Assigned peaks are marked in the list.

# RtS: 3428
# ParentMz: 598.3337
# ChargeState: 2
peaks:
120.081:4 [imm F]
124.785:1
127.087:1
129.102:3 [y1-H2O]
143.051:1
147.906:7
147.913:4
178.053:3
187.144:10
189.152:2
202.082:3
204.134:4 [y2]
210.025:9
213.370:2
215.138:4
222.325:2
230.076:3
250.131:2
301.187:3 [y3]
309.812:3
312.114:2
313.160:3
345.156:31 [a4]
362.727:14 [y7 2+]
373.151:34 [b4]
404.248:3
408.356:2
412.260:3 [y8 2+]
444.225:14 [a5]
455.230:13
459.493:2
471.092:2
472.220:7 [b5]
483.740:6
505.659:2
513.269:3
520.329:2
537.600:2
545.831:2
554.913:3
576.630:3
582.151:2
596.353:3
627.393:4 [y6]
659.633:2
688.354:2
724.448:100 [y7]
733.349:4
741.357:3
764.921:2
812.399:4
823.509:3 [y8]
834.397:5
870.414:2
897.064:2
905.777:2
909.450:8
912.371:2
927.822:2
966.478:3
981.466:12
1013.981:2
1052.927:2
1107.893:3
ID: [-17.0265]-QGGFVPGIRPGK
Confidence: 0.90
Modified residues: cyclisation to pyroglutamate on the N-terminus
Molecular formula: C55H86N16O14
Precursor error: +1.6 ppm
Matched intensity: 56%
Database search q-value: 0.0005
Protein match: Protein translocase subunit SecY (secY, A0A916KLY8)
Residues: 352-363
Residues the ladder does not order: Q1-F4, G7-R9, G11-K12

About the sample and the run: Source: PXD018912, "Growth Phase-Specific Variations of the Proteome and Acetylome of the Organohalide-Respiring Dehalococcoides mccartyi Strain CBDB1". The sample material stems from Dehalococcoides mccartyi CBDB1. Sample conditions: strain: CBDB1; material: cells; medium: carbonate-buffered synthetic medium with acetate, hydrogen and 1,2,3-trichlorobenzene. Digested with trypsin.